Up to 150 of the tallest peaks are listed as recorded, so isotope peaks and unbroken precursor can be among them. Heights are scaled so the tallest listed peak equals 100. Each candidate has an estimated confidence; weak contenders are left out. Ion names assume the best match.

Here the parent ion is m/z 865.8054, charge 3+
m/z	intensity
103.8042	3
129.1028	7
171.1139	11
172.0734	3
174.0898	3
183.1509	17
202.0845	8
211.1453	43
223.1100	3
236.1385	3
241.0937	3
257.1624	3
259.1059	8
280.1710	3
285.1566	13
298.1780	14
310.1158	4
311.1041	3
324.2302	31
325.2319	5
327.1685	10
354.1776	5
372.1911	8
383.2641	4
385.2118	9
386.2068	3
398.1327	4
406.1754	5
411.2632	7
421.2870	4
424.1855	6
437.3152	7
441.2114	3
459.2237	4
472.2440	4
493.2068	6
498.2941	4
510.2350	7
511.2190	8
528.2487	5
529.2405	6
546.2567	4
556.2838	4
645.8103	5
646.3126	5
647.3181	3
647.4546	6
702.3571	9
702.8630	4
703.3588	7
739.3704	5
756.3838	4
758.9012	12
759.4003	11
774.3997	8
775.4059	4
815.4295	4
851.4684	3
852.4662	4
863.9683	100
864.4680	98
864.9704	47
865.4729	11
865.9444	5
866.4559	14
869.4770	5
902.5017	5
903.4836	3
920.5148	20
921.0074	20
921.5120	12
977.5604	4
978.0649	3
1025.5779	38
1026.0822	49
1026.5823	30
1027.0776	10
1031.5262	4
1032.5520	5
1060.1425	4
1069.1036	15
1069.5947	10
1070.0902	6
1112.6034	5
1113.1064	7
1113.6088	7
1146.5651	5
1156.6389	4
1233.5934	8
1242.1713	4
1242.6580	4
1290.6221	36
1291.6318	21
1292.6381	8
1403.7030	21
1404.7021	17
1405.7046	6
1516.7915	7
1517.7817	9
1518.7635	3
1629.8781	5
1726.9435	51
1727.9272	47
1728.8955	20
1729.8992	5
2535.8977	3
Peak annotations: y4 = 556.28; y6 = 774.40; y7 = 902.50; y8 = 1031.53; y9 = 1146.57; y10 = 1233.59; y11 = 1290.62; y11 2+ = 645.81; y12 = 1403.70; y12 2+ = 702.36; y13 = 1516.79; y13 2+ = 758.90; y14 = 1629.88; y14 2+ = 815.43; y15 = 1726.94; y15 2+ = 863.97; y16 2+ = 920.51; y18 2+ = 1025.58; y19 2+ = 1069.10; y20 2+ = 1112.60; b2 = 171.11; b3 = 285.16; b4 = 372.19; b5 = 459.22; b6 = 546.26; b8 = 756.38; b9 = 869.48; b4-H2O = 354.18; b5-H2O = 441.21; b6-H2O = 528.25; b8-NH3 = 739.37; b9-H2O = 851.47; b9-NH3 = 852.47; a3 = 257.16; int. GN = 172.07; int. NS-CO = 174.09; int. PI-CO = 183.15; int. NS = 202.08; int. PI = 211.15; int. GNS-H2O = 241.09; int. GNS = 259.11; int. SPI = 298.18; int. PII = 324.23; int. SSPI = 385.21; int. SPII = 411.26; int. PIIP = 421.29; int. IIPI = 437.32; int. PIIPII = 647.45; int. PII 13C = 325.23; y11 2+ 13C = 646.31; y12 2+ 13C = 702.86; y12 2+ 13C2 = 703.36; y13 2+ 13C = 759.40; y6 13C = 775.41; y15 2+ 13C = 864.47; y15 2+ 13C2 = 864.97; y15 2+ 13C3 = 865.47; y18 2+ 13C = 1026.08; y18 2+ 13C2 = 1026.58; y18 2+ 13C3 = 1027.08; y20 2+ 13C = 1113.11; y20 2+ 13C2 = 1113.61; y11 13C = 1291.63; y11 13C2 = 1292.64; y12 13C = 1404.70; y12 13C2 = 1405.70; y13 13C = 1517.78
Best match: IGNSSSPIIPIIIGSDEKAFFFSR
P(correct): 0.99
Formula: C120H187N29O35; Theoretical neutral mass: 2594.3744 Da; Mass error: +7.7 ppm; Backbone bonds with an ion: 17 of 23; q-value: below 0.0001; Protein match: Glycine acetyltransferase (C3Y92_01700, A0A4V0YQE5); Protein positions: 322-345

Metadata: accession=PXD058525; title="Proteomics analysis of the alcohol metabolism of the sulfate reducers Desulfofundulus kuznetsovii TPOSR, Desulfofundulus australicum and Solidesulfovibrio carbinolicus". Experimental condition: material: cells; genotype: wild type; treatment: electron donor: ethanol; dose: 20 mM; medium: sulfate basal medium with cobalt and vitamin B12; time: mid-exponential phase. The peptides come from proteins digested with trypsin. Fragment spectra were generated by HCD and measured on Orbitrap Exploris 480.